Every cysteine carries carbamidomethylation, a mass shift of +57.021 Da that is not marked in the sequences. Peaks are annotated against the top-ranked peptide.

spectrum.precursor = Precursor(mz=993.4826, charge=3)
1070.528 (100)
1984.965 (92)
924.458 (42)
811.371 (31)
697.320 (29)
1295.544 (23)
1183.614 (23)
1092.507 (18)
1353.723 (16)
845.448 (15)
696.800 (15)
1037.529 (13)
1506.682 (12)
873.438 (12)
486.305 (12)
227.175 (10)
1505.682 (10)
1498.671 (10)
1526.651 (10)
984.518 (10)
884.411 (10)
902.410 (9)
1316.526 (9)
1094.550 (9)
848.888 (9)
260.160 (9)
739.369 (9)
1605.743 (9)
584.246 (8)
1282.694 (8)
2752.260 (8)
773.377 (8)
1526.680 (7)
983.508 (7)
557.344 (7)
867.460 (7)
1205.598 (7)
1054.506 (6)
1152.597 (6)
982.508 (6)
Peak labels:
- 227.175: b(2)
- 260.160: y(2)
- 584.246: int. PSFHD
- 739.369: y(6)
- 884.411: b(9)-H2O
- 902.410: b(9)
- 1070.528: y(9)
- 1183.614: y(10)
- 1282.694: y(11)
- 1316.526: b(13)
- 1353.723: y(12)
- 1498.671: a(15)
- 1526.651: b(15)
- 2752.260: y(26)
Top candidate: LLSDDGDSVGYGDPLVAVLPSFHDINIQ + a sodium ion in place of a proton (+21.982 Da) (site open)
Conf.: tentative
Other candidates: n/a

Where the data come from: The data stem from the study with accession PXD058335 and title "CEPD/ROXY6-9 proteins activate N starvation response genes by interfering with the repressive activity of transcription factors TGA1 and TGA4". Organism of origin: Arabidopsis thaliana. The sample: strain: Col-0; material: root; treatment: biotin 150 µM, 1 h; extract: streptavidin pull-down of biotinylated proteins. Peptides were generated by digestion with trypsin. Instrument for these spectra: Q Exactive HF. Multiply charged fragments may be listed at their singly charged m/z, since the data were charge-deconvoluted.